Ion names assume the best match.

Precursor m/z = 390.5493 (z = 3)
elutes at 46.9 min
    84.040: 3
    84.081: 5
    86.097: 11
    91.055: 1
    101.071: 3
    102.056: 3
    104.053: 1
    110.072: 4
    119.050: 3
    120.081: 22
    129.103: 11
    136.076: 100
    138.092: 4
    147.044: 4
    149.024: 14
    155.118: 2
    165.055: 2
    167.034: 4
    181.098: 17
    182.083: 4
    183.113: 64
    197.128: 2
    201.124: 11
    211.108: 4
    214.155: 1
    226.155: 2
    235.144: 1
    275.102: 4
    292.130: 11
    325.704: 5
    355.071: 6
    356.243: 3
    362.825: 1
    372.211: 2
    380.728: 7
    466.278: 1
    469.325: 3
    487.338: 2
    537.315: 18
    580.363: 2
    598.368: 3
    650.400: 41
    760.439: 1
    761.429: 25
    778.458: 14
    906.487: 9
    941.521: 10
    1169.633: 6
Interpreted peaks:
| m/z | ion |
|---|---|
| 182.083 | y1 +Y |
| 466.278 | y3 +RK |
| 537.315 | y4 +A |
| 650.400 | y5 +L |
| 325.704 | y5++ |
| 778.458 | y6 +Q |
| 941.521 | y7 +Y |
| 761.429 | y6-NH3 |
| 211.108 | b2-H2O |
| 102.056 | a1 |
| 201.124 | a2 |
| 1169.633 | precursor |
| 292.130 | int YQ |
| 356.243 | int ARK |
| 469.325 | int LARK |
| 84.081 | imm. K-NH3 |
| 86.097 | imm. L/I |
| 101.071 | imm. Q |
| 136.076 | imm. Y |
First choice: EVYQLARKY, probability 99%
Chemical formula: C54H84N14O15; Calculated monoisotopic mass: 1168.6241 Da; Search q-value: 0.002; Protein: L-seryl-tRNA(Sec) kinase (PSTK, Q8IV42); Location: 162-170; Organism: Homo sapiens

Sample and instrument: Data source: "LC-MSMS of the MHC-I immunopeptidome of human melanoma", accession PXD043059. In terms of species, the sample is from Homo sapiens. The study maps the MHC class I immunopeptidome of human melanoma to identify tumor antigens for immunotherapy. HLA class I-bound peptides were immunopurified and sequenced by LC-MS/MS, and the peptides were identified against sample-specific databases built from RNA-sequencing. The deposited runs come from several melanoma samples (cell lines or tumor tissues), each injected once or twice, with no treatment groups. Sample conditions: extract: MHC class I immunoprecipitated peptides. The peptides went into the measurement without being digested by a protease. The mass spectrometer used for acquisition was orbitrap.